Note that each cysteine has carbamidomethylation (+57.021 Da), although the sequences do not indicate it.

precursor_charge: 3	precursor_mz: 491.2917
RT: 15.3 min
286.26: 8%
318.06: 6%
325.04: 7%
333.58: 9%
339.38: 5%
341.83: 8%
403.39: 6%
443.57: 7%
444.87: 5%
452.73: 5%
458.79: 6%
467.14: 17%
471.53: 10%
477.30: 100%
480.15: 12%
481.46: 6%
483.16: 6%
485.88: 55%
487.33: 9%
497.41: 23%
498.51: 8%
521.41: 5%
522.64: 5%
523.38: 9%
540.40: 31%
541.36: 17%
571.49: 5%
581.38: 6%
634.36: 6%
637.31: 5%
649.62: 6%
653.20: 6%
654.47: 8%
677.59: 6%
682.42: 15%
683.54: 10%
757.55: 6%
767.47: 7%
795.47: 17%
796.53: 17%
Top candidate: IRGINQLHPK(+43.01)PR
ID confidence: 0.40
Alternatives: other, 0.60
Observed mass: 1470.853 Da
Fragment assignments:
m/z 341.83: b6^2
m/z 467.14: b8^2
m/z 523.38: y4-NH3
m/z 540.40: y4
m/z 649.62: b11^2
m/z 677.59: y5
m/z 682.42: b6
m/z 795.47: b7

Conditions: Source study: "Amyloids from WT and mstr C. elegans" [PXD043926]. Species sampled: Caenorhabditis elegans. Conditions of this sample: strain: N2; genotype: wild type; material: whole worms; time: young adult; extract: amyloid enrichment (water-recovered, NaCl-precipitated insoluble fraction). Enzyme used for proteolysis: trypsin. Acquisition: HCD on Orbitrap Fusion Lumos. Fragment m/z values are accurate only to about 0.5.